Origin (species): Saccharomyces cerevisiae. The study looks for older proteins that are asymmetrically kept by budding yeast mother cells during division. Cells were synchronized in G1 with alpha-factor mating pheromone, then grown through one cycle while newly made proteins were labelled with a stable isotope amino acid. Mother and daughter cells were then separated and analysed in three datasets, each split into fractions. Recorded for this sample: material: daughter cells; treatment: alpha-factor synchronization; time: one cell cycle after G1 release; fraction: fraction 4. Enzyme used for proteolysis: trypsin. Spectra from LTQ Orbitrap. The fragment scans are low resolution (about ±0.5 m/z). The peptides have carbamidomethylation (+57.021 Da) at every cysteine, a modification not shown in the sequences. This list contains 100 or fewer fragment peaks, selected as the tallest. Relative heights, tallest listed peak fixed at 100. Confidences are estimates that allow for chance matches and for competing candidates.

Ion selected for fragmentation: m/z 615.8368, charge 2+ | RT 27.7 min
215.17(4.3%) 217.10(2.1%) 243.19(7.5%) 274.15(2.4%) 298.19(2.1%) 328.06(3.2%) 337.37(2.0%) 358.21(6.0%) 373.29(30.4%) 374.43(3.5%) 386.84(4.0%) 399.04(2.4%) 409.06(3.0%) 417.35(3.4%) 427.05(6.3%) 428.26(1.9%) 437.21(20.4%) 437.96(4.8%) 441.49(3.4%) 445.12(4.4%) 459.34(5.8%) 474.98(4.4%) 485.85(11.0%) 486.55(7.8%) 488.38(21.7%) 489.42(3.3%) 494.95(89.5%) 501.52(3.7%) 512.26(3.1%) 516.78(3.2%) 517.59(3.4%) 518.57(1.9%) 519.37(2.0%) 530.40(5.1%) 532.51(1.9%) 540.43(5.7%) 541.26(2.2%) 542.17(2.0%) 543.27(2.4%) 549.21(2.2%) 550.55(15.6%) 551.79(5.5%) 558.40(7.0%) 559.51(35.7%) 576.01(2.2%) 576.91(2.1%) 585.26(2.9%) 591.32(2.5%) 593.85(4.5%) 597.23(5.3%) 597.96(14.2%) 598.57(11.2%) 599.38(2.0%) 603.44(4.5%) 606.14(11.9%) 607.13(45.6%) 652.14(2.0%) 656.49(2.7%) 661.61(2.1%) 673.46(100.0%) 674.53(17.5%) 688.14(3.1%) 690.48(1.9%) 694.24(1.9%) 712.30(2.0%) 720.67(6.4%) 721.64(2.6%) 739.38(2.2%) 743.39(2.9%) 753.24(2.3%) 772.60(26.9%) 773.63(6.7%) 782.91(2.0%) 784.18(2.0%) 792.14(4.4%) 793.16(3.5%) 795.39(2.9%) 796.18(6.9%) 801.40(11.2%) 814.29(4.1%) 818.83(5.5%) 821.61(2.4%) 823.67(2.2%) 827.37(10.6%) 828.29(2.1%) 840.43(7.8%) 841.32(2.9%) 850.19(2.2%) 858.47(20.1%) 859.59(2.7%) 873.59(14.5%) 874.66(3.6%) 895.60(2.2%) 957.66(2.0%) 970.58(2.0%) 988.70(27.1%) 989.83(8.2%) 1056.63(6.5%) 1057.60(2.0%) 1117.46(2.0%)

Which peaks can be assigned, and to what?
y3 +VVR 373.29
y4 +D 488.38
y6 +GK 673.46
y7 +V 772.60
y8 +T 873.59
y8++ 437.21
y9 +D 988.70
y9++ 494.95
y10++ +E 559.51
b2 +IE 243.19
b3 +D 358.21
b4 +T 459.34
b5 +V 558.40
b7 +GK 743.39
b8 +D 858.47
b9 +V 957.66
b10 +V 1056.63
y6-NH3 656.49
y9-H2O 970.58
y9-H2O++ 485.85
y10-H2O++ 550.55
b5-H2O 540.43
b8-H2O 840.43
a2 215.17
a5 530.40
p-H2O++ 607.13
y3 isotope 374.43
y4 isotope 489.42
b5-H2O isotope 541.26
y6 isotope 674.53
y7 isotope 773.63
b8-H2O isotope 841.32
b8 isotope 859.59
y8 isotope 874.66
y9 isotope 989.83
b10 isotope 1057.60

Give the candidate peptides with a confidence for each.
1. IEDTVGKDVVR - 0.99